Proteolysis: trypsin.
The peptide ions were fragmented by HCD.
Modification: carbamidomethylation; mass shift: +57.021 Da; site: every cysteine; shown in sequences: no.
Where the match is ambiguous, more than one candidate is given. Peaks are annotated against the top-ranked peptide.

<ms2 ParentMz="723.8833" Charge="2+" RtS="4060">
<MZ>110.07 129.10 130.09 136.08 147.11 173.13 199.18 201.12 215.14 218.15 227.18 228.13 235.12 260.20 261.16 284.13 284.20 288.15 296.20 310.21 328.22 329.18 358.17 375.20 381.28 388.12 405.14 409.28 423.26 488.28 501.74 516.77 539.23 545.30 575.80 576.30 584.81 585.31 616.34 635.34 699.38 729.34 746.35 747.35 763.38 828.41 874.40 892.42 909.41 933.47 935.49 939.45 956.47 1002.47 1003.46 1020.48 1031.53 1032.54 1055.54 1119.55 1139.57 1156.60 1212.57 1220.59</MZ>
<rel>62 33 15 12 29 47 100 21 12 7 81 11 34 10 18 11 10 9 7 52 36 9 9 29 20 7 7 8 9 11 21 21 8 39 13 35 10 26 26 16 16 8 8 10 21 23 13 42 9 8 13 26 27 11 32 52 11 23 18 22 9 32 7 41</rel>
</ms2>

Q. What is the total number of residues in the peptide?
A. Peptide length = 13 residues.

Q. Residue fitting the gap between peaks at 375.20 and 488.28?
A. The match is leucine or isoleucine (L/I): gap 113.08, residue mass 113.08.

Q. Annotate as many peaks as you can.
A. 129.10: y1-H2O; 130.09: y1-NH3; 147.11: y1; 173.13: internal TV-CO; 199.18: a2; 201.12: internal TV; 215.14: internal LT; 227.18: b2; 228.13: internal VQ; 261.16: y2; 310.21: b3-H2O; 328.22: b3; 329.18: internal TVQ; 358.17: y3-NH3; 375.20: y3; 405.14: internal QEM[Oxidation]; 409.28: b4-H2O; 488.28: y4; 501.74: y9-H2O 2+; 545.30: y5; 616.34: y6; 699.38: y7-CH4SO; 746.35: y7-NH3; 763.38: y7; 874.40: y8-H2O; 892.42: y8; 956.47: y9-CH4SO; 1002.47: y9-H2O; 1003.46: y9-NH3; 1020.48: y9; 1055.54: b10-NH3; 1119.55: y10; 1156.60: y11-CH4SO; 1220.59: y11

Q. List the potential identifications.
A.
1) ILTVQEM[Oxidation]AGLNNK 99%

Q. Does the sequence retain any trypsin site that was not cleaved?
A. It has none.

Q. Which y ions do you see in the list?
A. y1, y2, y3, y4, y5, y6, y7, y8, y9, y10 and y11.